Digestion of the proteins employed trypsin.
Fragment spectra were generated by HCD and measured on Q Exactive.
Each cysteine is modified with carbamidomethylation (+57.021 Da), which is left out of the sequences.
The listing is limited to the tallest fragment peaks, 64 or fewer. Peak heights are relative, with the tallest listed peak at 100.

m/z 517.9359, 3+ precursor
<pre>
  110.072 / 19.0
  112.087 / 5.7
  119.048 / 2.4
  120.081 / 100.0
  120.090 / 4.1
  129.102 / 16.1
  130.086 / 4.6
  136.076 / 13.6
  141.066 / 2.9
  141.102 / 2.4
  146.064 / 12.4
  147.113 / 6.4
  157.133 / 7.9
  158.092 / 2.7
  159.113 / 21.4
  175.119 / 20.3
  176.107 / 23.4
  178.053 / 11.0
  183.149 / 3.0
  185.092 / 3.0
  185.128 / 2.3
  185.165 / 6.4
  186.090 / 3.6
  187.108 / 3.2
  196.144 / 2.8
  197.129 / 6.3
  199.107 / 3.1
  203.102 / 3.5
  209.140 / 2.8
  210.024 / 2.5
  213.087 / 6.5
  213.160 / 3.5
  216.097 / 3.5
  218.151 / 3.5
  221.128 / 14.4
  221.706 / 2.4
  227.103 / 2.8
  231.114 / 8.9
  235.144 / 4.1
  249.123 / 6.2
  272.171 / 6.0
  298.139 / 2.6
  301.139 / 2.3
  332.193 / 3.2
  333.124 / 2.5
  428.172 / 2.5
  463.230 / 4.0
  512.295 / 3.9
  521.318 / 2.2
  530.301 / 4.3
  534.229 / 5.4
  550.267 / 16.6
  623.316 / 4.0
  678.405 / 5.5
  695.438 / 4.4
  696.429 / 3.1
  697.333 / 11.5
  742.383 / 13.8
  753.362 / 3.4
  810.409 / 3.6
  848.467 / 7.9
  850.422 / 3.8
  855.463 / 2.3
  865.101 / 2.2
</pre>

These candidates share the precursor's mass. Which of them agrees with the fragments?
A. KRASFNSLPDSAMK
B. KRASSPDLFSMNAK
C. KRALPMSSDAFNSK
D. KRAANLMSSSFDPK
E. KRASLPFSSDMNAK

B, that is, KRASSPDLFSMNAK.

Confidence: confident
Explained peaks: {"112.087": "imm. R-NH3", "120.081": "imm. F", "129.102": "y1-H2O", "130.086": "y1-NH3", "147.113": "y1", "218.151": "y2", "332.193": "y3", "333.124": "int SMN", "463.230": "y4", "512.295": "b5-H2O", "530.301": "b5", "550.267": "y5", "697.333": "y6", "742.383": "b7", "810.409": "y7", "855.463": "b8"}